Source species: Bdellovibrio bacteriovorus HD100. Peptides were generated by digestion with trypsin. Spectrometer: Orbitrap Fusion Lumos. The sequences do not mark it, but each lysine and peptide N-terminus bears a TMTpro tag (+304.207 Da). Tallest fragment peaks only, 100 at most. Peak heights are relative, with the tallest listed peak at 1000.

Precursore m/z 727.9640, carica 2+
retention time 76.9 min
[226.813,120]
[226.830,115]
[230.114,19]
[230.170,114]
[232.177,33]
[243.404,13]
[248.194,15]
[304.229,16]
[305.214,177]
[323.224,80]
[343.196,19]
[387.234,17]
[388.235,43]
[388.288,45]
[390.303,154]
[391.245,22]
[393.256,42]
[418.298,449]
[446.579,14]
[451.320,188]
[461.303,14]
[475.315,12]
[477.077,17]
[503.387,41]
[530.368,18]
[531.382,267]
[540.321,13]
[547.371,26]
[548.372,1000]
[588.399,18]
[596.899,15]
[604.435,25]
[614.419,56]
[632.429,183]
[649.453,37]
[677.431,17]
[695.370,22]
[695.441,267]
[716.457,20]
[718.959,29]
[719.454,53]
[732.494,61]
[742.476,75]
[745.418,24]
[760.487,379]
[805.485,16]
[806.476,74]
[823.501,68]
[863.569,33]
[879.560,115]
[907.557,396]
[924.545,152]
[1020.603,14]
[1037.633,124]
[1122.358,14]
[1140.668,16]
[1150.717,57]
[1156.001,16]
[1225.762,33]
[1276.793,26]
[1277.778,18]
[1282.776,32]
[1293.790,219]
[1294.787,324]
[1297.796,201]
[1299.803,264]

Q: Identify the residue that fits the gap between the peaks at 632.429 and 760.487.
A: Difference 128.058, in line with glutamine (Q) (residue mass 128.059).

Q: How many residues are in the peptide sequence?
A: It contains 7 residues.

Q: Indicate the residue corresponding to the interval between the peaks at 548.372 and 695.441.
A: The interval measures 147.069 and matches phenylalanine (F), residue mass 147.068.

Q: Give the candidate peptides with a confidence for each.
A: {"LLTQFPK": "high, 99%"}

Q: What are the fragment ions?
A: internal-TQ 230.114, whole tag 305.214, internal-LTQ 343.196, a_1 390.303, b_1 418.298, y_1 451.320, a_2 503.387, b_2 531.382, y_2 548.372, a_3 604.435, b_3-H2O 614.419, b_3 632.429, y_3-H2O 677.431, y_3 695.441, precursor-H2O²⁺ 718.959, precursor-NH3²⁺ 719.454, a_4 732.494, b_4-H2O 742.476, b_4 760.487, y_4-H2O 805.485, y_4-NH3 806.476, y_4 823.501, a_5 879.560, b_5 907.557, y_5 924.545, y_6-NH3 1020.603, y_6 1037.633